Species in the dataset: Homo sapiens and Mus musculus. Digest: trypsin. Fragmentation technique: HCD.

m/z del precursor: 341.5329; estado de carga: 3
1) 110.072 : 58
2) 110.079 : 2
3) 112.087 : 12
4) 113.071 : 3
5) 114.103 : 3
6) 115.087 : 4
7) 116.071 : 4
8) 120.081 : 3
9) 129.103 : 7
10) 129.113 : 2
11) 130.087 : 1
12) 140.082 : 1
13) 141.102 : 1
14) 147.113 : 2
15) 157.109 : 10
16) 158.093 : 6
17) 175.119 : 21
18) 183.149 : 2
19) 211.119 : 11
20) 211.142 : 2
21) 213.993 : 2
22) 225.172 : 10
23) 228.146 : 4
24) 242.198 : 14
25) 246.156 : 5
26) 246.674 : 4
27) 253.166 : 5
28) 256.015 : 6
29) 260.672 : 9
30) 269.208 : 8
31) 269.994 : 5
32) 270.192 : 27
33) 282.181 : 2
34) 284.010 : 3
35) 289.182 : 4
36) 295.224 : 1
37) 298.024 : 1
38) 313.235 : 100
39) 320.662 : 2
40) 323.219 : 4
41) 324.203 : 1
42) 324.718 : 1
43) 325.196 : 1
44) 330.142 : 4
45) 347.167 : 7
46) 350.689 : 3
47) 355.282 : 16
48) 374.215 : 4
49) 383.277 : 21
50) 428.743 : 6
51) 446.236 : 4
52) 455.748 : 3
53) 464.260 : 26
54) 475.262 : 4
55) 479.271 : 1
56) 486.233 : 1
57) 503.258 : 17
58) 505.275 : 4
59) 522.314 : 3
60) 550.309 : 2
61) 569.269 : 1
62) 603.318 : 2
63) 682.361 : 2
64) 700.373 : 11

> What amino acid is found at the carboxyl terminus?
The residue is arginine (R).

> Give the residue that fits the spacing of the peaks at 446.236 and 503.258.
The distance between the peaks is 57.022, which fits the residue mass of glycine (G), 57.021.

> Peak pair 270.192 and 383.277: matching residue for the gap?
The spacing comes out at 113.085. That corresponds to leucine or isoleucine (L/I), residue mass 113.084.

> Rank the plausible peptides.
RLLHGVGDR
Probability correct: 99%

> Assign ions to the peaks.
110.072: imm(H), 270.192: b2, 383.277: b3, 175.119: y1, 503.258: y5, 355.282: a3, 242.198: a2, 112.087: imm(R-NH3), 157.109: y1-H2O, 260.672: b4++, 347.167: y3, 158.093: y1-NH3, 253.166: b2-NH3, 446.236: y4, 289.182: b5++, 330.142: y3-NH3, 320.662: y6++, 129.113: a1, 486.233: y5-NH3